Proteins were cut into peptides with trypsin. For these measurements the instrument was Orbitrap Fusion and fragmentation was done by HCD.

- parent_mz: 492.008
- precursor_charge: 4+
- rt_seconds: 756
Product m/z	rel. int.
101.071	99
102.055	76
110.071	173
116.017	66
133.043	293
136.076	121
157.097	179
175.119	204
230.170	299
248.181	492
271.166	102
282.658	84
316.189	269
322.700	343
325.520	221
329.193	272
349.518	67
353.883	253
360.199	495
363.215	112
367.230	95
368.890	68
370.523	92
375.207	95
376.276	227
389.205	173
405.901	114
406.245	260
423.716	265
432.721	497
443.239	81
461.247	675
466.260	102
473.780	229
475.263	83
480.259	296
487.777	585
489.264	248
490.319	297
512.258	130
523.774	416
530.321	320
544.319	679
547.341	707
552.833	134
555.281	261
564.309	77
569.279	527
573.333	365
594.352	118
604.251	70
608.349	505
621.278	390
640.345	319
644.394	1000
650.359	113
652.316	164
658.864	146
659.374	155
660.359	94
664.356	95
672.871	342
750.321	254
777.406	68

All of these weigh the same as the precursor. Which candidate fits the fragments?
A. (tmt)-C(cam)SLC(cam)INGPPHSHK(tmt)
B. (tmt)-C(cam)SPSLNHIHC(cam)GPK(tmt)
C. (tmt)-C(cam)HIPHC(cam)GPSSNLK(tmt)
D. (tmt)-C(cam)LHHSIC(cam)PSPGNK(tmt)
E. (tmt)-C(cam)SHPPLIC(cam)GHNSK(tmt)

Select D ((tmt)-C(cam)LHHSIC(cam)PSPGNK(tmt)). How many b and y ions match? 4 for A, 1 for B, 3 for C, 11 for D and 2 for E.

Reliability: 0.90
Annotation: 376.276 (y1), 490.319 (y2), 547.341 (y3), 644.394 (y4), 322.700 (y4^2), 640.345 (b3), 777.406 (b4), 389.205 (b4^2), 432.721 (b5^2), 489.264 (b6^2), 569.279 (b7^2), 423.716 (b5-18^2), 480.259 (b6-18^2), 652.316 (b9-18^2), 110.071 (imm. H), 133.043 (imm. C(cam)), 230.170 (intact tag)